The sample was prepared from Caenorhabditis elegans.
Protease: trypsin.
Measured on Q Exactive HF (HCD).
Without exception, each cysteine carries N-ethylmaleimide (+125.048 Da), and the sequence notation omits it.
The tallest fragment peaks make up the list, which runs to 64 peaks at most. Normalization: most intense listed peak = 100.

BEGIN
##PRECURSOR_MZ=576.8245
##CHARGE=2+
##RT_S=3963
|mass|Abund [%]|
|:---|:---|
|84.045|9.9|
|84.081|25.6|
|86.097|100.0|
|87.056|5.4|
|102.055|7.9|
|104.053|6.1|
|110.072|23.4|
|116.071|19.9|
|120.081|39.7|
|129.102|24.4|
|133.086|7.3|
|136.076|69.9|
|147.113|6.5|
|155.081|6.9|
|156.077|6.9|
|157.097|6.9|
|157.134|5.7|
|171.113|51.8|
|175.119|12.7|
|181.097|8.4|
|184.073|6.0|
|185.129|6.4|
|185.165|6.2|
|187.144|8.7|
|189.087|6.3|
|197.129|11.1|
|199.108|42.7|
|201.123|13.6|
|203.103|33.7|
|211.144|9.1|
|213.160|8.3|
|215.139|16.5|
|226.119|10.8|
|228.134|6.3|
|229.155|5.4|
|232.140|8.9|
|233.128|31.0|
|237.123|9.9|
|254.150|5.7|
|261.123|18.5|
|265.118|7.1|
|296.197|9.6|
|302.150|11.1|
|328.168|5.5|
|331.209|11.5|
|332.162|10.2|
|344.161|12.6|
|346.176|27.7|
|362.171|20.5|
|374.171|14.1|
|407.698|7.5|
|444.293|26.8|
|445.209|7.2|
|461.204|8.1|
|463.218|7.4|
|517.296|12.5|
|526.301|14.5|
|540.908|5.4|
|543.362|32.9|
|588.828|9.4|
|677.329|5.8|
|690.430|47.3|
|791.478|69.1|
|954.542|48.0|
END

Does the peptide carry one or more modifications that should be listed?
No, there is none to report.

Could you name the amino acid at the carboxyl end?
Arginine, R.

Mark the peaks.
m/z 86.097: imm. L/I
m/z 120.081: imm. F
m/z 129.102: internal VG-CO
m/z 136.076: imm. Y
m/z 157.097: internal VG
m/z 171.113: a2
m/z 175.119: y1
m/z 181.097: b2-H2O
m/z 185.165: internal VI-CO
m/z 199.108: b2
m/z 213.160: internal VI
m/z 232.140: y2
m/z 233.128: internal PY-CO
m/z 237.123: internal YT-CO
m/z 261.123: internal PY
m/z 265.118: internal YT
m/z 331.209: y3
m/z 344.161: b3-H2O
m/z 362.171: b3
m/z 444.293: y4
m/z 445.209: b4-H2O
m/z 463.218: b4
m/z 517.296: y9-H2O++
m/z 526.301: y9++
m/z 543.362: y5
m/z 690.430: y6
m/z 791.478: y7
m/z 954.542: y8

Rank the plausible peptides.
TPYTFVIVGR (very high)

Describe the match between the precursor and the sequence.
The mass error is +0.5 ppm, as the calculated m/z is 576.8242.

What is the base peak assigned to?
The identity of the m/z 86.097 peak is imm. L/I: the immonium ion of leucine or isoleucine.